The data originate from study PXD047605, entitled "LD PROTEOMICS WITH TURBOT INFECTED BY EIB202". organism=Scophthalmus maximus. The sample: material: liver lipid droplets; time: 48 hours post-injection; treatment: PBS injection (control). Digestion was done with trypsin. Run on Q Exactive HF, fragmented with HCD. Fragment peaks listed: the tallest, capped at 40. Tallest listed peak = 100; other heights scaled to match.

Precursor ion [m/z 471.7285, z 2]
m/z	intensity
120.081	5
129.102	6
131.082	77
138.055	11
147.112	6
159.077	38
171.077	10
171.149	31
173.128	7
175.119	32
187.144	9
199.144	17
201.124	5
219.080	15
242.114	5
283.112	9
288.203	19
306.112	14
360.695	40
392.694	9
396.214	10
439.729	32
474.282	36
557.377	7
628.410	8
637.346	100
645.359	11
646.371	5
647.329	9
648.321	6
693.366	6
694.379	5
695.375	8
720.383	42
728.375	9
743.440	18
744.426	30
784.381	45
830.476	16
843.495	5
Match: SAM(ox)YWLR
Certainty: 99%
Molecular formula: C43H63N11O11S
Calculated monoisotopic mass: 941.4429 Da
Explained intensity: 65%
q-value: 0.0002
Organism: Scophthalmus maximus
Fragment annotation: 175.12 y1; 288.20 y2; 474.28 y3; 637.35 y4; 784.38 y5; 392.69 y5++; 159.08 b2; 306.11 b3; 720.38 y5-CH4SO; 360.70 y5-CH4SO++; 242.11 b3-CH4SO; 131.08 a2; 439.73 precursor-CH4SO++; 219.08 AM(ox) internal